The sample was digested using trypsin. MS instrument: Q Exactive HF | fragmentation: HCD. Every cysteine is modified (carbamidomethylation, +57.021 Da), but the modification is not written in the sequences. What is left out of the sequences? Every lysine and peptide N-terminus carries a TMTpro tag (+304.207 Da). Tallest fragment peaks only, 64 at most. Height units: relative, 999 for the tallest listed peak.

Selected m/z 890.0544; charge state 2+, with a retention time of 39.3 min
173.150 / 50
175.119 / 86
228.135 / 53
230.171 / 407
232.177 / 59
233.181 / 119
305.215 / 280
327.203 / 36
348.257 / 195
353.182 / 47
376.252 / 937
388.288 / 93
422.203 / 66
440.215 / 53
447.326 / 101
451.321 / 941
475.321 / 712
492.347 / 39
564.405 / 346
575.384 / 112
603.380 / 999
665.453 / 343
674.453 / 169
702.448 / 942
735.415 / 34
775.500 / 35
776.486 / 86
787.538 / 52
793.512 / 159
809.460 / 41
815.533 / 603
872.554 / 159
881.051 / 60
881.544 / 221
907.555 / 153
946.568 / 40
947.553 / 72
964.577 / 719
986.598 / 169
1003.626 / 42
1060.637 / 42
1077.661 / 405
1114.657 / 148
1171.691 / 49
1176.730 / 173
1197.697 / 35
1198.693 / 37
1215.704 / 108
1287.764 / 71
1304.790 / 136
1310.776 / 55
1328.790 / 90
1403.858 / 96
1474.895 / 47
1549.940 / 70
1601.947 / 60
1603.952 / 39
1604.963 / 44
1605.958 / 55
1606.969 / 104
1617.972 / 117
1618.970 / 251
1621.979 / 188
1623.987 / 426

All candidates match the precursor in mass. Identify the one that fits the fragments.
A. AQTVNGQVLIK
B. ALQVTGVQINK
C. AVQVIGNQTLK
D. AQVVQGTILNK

C fits best. Matched b and y ions per candidate: 6 for A, 4 for B, 20 for C and 8 for D.

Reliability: 99%
Annotation: internal-VQ = 228.14 | whole tag = 305.22 | internal-VQV = 327.20 | a1 = 348.26 | b1 = 376.25 | a2 = 447.33 | y1 = 451.32 | b2 = 475.32 | y2 = 564.41 | a3 = 575.38 | b3 = 603.38 | y3 = 665.45 | a4 = 674.45 | b4 = 702.45 | y4-H2O = 775.50 | y4-NH3 = 776.49 | a5 = 787.54 | y4 = 793.51 | b5 = 815.53 | b6 = 872.55 | p-H2O(2+) = 881.05 | p-NH3(2+) = 881.54 | y5 = 907.56 | y6-H2O = 946.57 | y6-NH3 = 947.55 | y6 = 964.58 | b7 = 986.60 | y7-NH3 = 1060.64 | y7 = 1077.66 | b8 = 1114.66 | y8 = 1176.73 | b9-H2O = 1197.70 | b9-H2O M+1 = 1198.69 | b9 = 1215.70 | y9-NH3 = 1287.76 | y9 = 1304.79 | b10-H2O = 1310.78 | b10 = 1328.79 | y10 = 1403.86